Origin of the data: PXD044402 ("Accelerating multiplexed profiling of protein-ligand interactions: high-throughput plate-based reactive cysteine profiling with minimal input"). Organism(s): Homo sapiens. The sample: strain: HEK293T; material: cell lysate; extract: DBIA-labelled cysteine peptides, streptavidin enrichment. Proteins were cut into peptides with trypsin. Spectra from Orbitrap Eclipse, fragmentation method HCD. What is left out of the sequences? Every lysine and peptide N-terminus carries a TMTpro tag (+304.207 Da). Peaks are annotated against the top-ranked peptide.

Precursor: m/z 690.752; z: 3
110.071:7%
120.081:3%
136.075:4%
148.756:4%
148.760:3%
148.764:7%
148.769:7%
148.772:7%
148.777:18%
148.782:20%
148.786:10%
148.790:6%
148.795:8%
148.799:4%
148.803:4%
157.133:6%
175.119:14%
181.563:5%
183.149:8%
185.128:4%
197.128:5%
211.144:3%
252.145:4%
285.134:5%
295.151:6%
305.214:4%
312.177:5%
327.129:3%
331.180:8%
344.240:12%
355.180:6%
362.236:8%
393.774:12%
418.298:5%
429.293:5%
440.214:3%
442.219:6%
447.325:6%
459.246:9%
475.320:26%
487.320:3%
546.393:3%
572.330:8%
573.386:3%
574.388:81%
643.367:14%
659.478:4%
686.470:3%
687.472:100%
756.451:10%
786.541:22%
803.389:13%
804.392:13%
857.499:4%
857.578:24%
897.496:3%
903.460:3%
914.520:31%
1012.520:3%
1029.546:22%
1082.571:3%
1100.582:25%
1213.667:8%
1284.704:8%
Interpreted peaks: y1 +R 175.119 | y2 +H 312.177 | y3 +F 459.246 | y4 +I 572.330 | y5 +A 643.367 | y6 +L 756.451 | y7 +T 857.499 | y8 +G 914.520 | y9 +D 1029.546 | y10 +A 1100.582 | y11 +L 1213.667 | y12 +A 1284.704 | b1 +G 362.236 | b2 +I 475.320 | b3 +V 574.388 | b4 +L 687.472 | b5 +V 786.541 | b6 +A 857.578 | y2-NH3 295.151 | y3-NH3 442.219 | y8-NH3 897.496 | y9-NH3 1012.520 | y10-H2O 1082.571 | a2 447.325 | a3 546.393 | a4 659.478 | AL-CO internal 157.133 | AL internal 185.128 | FH internal 285.134 | imm(H) 110.071 | imm(F) 120.081 | intact tag 305.214
Rank 1: GIVLVALADGTLAIFHR
Confidence in the match: confident
Chemical formula: C90[13C]7H161N23[15N]2O24
Matched intensity: 69%
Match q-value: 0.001
Source protein: C-Jun-amino-terminal kinase-interacting protein 4 (SPAG9, O60271)